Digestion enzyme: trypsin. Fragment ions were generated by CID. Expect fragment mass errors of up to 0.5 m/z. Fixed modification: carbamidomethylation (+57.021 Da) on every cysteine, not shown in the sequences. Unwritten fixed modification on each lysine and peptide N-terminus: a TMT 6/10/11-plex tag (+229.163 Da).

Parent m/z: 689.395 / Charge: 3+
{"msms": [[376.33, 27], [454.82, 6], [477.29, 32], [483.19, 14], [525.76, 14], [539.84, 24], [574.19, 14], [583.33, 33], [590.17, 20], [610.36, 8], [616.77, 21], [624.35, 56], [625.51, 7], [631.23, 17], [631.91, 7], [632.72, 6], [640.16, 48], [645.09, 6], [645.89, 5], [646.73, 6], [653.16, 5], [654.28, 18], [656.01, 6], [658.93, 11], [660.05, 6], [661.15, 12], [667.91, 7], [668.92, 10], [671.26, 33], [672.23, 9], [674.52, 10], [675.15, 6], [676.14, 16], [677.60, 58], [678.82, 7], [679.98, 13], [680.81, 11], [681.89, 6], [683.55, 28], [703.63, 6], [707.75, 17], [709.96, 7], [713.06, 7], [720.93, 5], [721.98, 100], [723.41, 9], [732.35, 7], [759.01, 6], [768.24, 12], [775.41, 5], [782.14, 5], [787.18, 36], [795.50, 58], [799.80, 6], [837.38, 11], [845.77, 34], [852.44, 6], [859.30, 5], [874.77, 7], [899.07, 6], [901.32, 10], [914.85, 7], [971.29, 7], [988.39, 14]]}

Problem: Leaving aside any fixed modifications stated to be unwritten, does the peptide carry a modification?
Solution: Nope.

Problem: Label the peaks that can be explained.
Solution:
mz,ion
376.33,y1 +K
477.29,y2 +T
624.35,y3 +F
787.18,y4 +Y
901.32,y5 +N
988.39,y6 +S
483.19,b7(2+)
539.84,b8(2+) +I
583.33,b9(2+) +S
640.16,b10(2+) +N
721.98,b11(2+) +Y
795.50,b12(2+) +F
845.77,b13(2+) +T
683.55,prec-H2O(3+)
625.51,y3 isotope

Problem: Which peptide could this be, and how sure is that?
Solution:
* VHSLLEGISNYFTK - confident

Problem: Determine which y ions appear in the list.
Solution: y1, y2, y3, y4, y5 and y6.

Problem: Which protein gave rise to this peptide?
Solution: BTB/POZ domain-containing protein KCTD6 (Kctd6, Q8BNL5), residues 149 to 162.